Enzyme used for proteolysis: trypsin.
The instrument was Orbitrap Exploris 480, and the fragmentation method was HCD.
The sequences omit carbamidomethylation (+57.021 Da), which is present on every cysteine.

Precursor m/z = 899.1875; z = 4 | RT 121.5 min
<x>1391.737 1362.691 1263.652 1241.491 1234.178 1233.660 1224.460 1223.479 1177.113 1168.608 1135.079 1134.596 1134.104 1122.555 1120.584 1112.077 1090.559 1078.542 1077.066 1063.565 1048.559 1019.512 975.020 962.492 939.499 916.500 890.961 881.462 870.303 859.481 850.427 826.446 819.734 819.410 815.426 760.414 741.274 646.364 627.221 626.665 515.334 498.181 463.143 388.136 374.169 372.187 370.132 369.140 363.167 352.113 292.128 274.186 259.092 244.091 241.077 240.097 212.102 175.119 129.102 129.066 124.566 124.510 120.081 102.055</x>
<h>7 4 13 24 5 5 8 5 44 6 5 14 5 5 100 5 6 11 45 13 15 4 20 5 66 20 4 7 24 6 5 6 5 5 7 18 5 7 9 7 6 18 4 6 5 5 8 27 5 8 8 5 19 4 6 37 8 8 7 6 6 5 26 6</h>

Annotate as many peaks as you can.
y20(2+) 1120.584, y16(2+) 939.499, y19(2+) 1077.066, y21(2+) 1177.113, b2 240.097, b3 369.140, imm F 120.081, b11 1241.491, b7 870.303, y17(2+) 975.020, y8 916.500, int. EE 259.092, b4 498.181, y6 760.414, y18(2+) 1048.559, y10 1134.596, y11 1263.652, y9 1063.565, b5 627.221, a2 212.102, int. SGF 292.128, b11-NH3 1224.460, y1 175.119, b3-NH3 352.113, y12 1391.737, y5 646.364, y16(3+) 626.665, int. EEE 388.136, imm E 102.055, y7 859.481, y14(2+) 826.446, y21-NH3(2+) 1168.608, y4 515.334, y20-NH3(2+) 1112.077, b11-H2O 1223.479, int. SGFA 363.167, int. GSNI 372.187, y22(2+) 1233.660, y2 274.186, b6 741.274, int. PEF 374.169, y25(2+) 1362.691, int. EN 244.091, y15(2+) 890.961

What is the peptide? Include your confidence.
(-17.03)-QQEEENEGSNILSGFAPEFLKEAFGVNMQIVR (99%)